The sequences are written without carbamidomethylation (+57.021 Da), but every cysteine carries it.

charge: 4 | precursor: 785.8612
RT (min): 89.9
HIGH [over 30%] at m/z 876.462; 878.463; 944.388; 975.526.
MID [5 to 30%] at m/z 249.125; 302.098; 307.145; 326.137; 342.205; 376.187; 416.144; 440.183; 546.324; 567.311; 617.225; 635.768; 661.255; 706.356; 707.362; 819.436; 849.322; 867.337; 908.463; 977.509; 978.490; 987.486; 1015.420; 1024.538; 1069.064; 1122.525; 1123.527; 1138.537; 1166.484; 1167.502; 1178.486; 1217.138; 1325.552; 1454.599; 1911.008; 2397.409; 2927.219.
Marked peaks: 307.145 -> y2; 661.255 -> y5; 944.388 -> y7; 1015.420 -> y8; 1178.486 -> y9; 1325.552 -> y10; 1454.599 -> y11; 617.225 -> b5-H2O; 302.098 -> int. DAD; 342.205 -> int. DII; 376.187 -> int. VEF; 416.144 -> int. NDAD; 440.183 -> int. EFY
Likeliest peptide: ENFDEVVNDADIILVEFYAPWCGHCK
Estimated confidence: 90%
Lower-ranked matches: none
Molecular formula: C141H202N34O44S2
Theoretical neutral mass: 3139.4056 Da
Precursor error: +3.2 ppm
Intensity explained: 35%
Bonds covered: 7 of 25
Protein's organism: Homo sapiens
Precursor neutral mass: 3139.416 Da
Order taken from the database: E1-V15, P20-W21, C22-H24, C25-K26

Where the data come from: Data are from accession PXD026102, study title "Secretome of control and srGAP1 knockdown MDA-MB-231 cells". The specimen is from Homo sapiens. Proteins were subjected to digestion with trypsin. Measurements were performed with Q Exactive HF as the instrument.